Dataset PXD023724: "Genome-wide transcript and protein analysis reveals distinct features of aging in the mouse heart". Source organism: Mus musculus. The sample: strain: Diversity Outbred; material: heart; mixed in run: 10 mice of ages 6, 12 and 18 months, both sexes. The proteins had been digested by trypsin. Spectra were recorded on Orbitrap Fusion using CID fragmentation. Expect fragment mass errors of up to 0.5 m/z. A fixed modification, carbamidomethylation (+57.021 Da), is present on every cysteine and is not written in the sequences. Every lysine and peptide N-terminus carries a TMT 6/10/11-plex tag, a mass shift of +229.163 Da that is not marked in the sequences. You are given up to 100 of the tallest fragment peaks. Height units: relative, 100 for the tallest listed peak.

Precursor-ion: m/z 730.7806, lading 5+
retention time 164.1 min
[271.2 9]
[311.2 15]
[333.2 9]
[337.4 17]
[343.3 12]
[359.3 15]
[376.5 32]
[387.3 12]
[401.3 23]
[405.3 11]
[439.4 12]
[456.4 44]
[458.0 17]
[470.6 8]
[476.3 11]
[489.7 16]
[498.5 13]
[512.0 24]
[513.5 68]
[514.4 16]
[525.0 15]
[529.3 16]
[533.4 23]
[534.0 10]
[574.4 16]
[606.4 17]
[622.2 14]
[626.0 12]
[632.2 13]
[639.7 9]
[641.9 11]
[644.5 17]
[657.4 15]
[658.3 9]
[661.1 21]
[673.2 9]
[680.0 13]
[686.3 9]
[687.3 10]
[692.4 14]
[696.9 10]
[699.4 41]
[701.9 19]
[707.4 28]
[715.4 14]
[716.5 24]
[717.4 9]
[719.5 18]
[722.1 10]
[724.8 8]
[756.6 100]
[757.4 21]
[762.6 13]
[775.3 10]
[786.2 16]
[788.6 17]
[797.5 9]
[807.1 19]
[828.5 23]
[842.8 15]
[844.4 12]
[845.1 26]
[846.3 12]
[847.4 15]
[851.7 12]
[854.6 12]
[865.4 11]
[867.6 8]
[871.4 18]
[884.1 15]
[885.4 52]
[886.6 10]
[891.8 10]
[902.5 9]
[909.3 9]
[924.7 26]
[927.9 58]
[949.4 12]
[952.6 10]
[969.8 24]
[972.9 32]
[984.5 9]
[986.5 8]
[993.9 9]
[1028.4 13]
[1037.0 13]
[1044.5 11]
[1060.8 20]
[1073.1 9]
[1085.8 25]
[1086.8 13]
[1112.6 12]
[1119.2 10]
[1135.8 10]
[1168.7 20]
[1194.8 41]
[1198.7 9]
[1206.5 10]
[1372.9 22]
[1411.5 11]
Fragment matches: y3 +LAR (359.3), y4 +P (456.4), y5 +G (513.5), y6 +W (699.4), y10 (1085.8), b1 +L (343.3), b4 +PGC (657.4), b5 +V (756.6), b7 +PA (924.7), b10 +AAQ (1194.8), b21++ (1119.2), y4-NH3 (439.4), y5 isotope (514.4), b5 isotope (757.4), y10 isotope (1086.8)
Best match: LPGCVPAAAQPGSYPALSAQAAQEPAAFWGPLAR
Estimated confidence: fairly confident
Theoretical neutral mass: 3648.8714 Da
Precursor error: -1.3 ppm
Intensity explained: 26%
Source protein: Acetyl-coenzyme A synthetase 2-like, mitochondrial (Acss1, Q99NB1)
Observed mass: 3648.867 Da